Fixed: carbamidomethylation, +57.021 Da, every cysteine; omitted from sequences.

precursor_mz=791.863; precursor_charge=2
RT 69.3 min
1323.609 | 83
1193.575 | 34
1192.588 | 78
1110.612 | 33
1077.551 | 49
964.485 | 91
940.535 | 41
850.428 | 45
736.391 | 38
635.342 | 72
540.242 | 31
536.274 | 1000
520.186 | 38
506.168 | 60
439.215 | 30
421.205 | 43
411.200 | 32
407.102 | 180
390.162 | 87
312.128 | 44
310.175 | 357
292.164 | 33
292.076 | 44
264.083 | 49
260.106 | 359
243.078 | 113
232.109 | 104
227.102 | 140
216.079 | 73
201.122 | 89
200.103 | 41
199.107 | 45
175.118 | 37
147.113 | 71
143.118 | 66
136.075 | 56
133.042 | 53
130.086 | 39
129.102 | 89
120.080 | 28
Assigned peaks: 147.113 [y1 +K], 310.175 [y2 +Y], 439.215 [y3 +E], 536.274 [y4 +P], 635.342 [y5 +V], 736.391 [y6 +T], 850.428 [y7 +N], 964.485 [y8 +N], 1077.551 [y9 +L], 1192.588 [y10 +D], 1323.609 [y11 +M], 260.106 [b2 +VC], 506.168 [b4 +MD], 129.102 [y1-H2O], 130.086 [y1-NH3], 292.164 [y2-H2O], 421.205 [y3-H2O], 232.109 [a2], 199.107 [internal PE-CO], 201.122 [internal TV], 227.102 [internal PE], 264.083 [internal CM-CO], 292.076 [internal CM], 407.102 [internal CMD], 520.186 [internal CMDL], 133.042 [Imm-C(cam)], 136.075 [Imm-Y]
Peptide call: VCMDLNNTVPEYK
Est. probability: 99%
Modified residues: only the fixed ones
Chemical formula: C67H107N17O23S2
Explained intensity: 83%
Bonds covered: 11 of 12
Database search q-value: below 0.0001
Source protein: Guanine deaminase (Gda, Q9WTT6)
Species: Rattus norvegicus
Order not fixed by the main ion series: V1-C2

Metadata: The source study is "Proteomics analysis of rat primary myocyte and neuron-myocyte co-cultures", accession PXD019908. Material from Rattus norvegicus was analysed. The protease here was trypsin. What were the spectra measured on? Q Exactive.